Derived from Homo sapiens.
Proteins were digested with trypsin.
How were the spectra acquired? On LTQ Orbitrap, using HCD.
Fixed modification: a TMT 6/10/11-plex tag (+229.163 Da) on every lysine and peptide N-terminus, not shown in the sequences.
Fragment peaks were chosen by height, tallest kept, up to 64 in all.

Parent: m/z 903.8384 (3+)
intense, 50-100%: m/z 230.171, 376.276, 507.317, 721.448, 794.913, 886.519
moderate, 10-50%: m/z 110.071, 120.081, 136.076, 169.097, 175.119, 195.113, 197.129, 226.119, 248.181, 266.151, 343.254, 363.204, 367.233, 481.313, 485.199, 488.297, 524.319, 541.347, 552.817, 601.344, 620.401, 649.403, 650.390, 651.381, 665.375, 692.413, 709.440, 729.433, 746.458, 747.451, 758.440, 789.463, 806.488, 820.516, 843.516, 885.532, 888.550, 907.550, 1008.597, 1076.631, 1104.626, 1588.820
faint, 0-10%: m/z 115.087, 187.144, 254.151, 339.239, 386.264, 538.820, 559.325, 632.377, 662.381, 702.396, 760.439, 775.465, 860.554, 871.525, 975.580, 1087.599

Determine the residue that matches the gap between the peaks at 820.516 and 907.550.
Gap 87.034: serine (S), residue mass 87.032.

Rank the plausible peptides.
RFELLSEPQSGDLTSVTLMK (confidence 99%)

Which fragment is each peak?
immonium F: 120.081
intact tag: 230.171
y1: 376.276
int PQSGD: 485.199
b6^2: 488.297
y2: 507.317
b7^2: 552.817
b8^2: 601.344
y3: 620.401
b3: 662.381
b9^2: 665.375
y4: 721.448
b4-NH3: 758.440
b4: 775.465
b12^2: 794.913
y5: 820.516
a5: 860.554
b5-NH3: 871.525
b5: 888.550
y6: 907.550
b6: 975.580
y7: 1008.597
a7: 1076.631
b7-NH3: 1087.599
b7: 1104.626
b12: 1588.820

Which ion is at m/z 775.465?
The ion b4 accounts for m/z 775.465: the first 4 residues (RFEL), charge 1+.